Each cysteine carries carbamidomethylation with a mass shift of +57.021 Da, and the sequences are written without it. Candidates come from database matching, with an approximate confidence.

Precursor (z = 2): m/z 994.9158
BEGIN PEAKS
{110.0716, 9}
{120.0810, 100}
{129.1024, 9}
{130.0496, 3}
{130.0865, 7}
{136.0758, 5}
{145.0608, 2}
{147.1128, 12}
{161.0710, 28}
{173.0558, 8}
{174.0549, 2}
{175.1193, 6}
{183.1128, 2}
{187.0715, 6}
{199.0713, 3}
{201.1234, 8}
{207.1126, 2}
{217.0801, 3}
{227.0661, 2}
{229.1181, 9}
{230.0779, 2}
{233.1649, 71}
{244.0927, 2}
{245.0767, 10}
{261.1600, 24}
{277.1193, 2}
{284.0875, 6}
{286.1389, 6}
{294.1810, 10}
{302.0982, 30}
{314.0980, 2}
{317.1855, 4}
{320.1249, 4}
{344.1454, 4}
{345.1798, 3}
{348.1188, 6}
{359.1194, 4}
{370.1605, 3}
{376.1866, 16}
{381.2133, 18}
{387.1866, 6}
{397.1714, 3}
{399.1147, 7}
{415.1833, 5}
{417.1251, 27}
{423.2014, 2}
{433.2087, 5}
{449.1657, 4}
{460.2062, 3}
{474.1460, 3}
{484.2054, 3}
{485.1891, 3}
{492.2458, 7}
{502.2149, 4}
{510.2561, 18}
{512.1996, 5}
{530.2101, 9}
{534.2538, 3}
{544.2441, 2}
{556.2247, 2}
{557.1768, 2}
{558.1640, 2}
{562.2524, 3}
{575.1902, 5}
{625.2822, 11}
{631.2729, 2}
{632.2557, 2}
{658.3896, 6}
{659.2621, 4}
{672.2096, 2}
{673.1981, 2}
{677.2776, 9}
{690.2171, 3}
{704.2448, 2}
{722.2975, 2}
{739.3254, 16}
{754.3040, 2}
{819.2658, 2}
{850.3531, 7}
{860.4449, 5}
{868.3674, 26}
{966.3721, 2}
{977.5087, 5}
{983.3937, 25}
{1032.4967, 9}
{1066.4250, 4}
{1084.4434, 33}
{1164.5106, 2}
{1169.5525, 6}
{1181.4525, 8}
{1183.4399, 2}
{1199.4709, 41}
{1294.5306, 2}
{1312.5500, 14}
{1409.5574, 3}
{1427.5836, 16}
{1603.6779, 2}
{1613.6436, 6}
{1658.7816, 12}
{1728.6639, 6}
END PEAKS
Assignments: 147.1128 (y1 +K) | 294.1810 (y2 +F) | 381.2133 (y3 +S) | 510.2561 (y4 +E) | 625.2822 (y5 +D) | 739.3254 (y6 +N) | 868.3674 (y7 +E) | 983.3937 (y8 +D) | 1084.4434 (y9 +T) | 1199.4709 (y10 +D) | 1312.5500 (y11 +I) | 1427.5836 (y12 +D) | 1613.6436 (y14 +GE) | 1728.6639 (y15 +D) | 261.1600 (b2 +FL) | 376.1866 (b3 +D) | 433.2087 (b4 +G) | 562.2524 (b5 +E) | 677.2776 (b6 +D) | 129.1024 (y1-H2O) | 130.0865 (y1-NH3) | 492.2458 (y4-H2O) | 722.2975 (y6-NH3) | 850.3531 (y7-H2O) | 966.3721 (y8-NH3) | 1066.4250 (y9-H2O) | 1181.4525 (y10-H2O) | 1409.5574 (y12-H2O) | 544.2441 (b5-H2O) | 659.2621 (b6-H2O) | 233.1649 (a2) | 534.2538 (a5) | 145.0608 (int(DG-CO)) | 173.0558 (int(DG)) | 187.0715 (int(GE)) | 199.0713 (int(DT-H2O)) | 201.1234 (int(LD-CO)) | 217.0801 (int(DT)) | 227.0661 (int(ED-H2O)) | 229.1181 (int(LD)) | 230.0779 (int(ND)) | 244.0927 (int(EN)) | 245.0767 (int(ED)) | 284.0875 (int(DGE-H2O)) | 286.1389 (int(LDG)) | 302.0982 (int(DGE)) | 344.1454 (int(DID)) | 359.1194 (int(DEN)) | 415.1833 (int(LDGE)) | 417.1251 (int(DGED)) | 474.1460 (int(DEND)) | 120.0810 (imm F)
Suggested sequence: FLDGEDIDTDENDESFK
Confidence in the match: 0.99
Next best: none
Modifications: none
Error: -0.0 ppm
Explained intensity: 76%

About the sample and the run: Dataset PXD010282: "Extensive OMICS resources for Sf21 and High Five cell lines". Organisms in this study: Spodoptera frugiperda and Trichoplusia ni. Sample conditions: strain: Sf21; material: cells; extract: tryptic peptides, high pH reversed-phase prefractionated; method: MaxQuant Andromeda peak list, HCD FTMS. The protease used was trypsin. Fragment peaks have been charge-reduced to 1+ wherever their charge could be determined.